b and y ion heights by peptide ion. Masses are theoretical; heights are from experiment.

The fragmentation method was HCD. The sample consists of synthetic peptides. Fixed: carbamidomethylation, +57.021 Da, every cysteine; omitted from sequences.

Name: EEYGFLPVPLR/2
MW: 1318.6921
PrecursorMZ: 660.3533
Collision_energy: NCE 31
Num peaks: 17
175.119 11 y1
259.092 22 b2
288.203 2 y2
291.192 4 y5 2+
385.256 20 y3
422.156 1 b3
479.177 2 b4
484.324 3 y4
531.311 1 y9 2+
581.377 100 y5
626.246 3 b5
694.461 27 y6
739.330 1 b6
841.529 10 y7
898.551 26 y8
1061.614 15 y9
1190.657 1 y10

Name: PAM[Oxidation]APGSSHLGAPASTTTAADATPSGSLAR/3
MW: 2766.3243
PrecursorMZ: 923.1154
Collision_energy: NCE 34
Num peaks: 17
169.097 26 b2
175.119 45 y1
252.150 12 y5 2+
316.133 49 b3
387.170 39 b4
511.740 10 b11 2+
547.258 14 b12 2+
631.303 14 b14 2+
687.378 100 y7
788.426 33 y8
859.463 61 y9
974.490 61 y10
1045.527 85 y11
1093.510 22 b12
1116.564 50 y12
1217.612 56 y13
1674.829 27 y18

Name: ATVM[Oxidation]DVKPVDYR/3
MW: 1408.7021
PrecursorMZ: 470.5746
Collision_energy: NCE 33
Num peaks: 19
173.092 11 b2
175.119 11 y1
272.160 1 b3
325.169 8 y5 2+
338.182 100 y2
389.216 4 y6 2+
419.196 1 b4
438.751 2 y7 2+
453.209 8 y3
496.264 2 y8 2+
552.278 5 y4
569.782 12 y9 2+
619.316 5 y10 2+
649.330 74 y5
669.840 2 y11 2+
777.425 19 y6
876.494 8 y7
991.521 13 y8
1138.556 1 y9

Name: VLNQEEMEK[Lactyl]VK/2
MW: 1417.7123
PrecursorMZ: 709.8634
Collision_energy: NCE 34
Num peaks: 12
147.113 41 y1
213.160 49 b2
246.181 25 y2
327.203 17 b3
446.297 39 y3
455.261 31 b4
575.340 30 y4
706.380 39 y5
835.423 62 y6
964.466 100 y7
1092.524 38 y8
1206.567 84 y9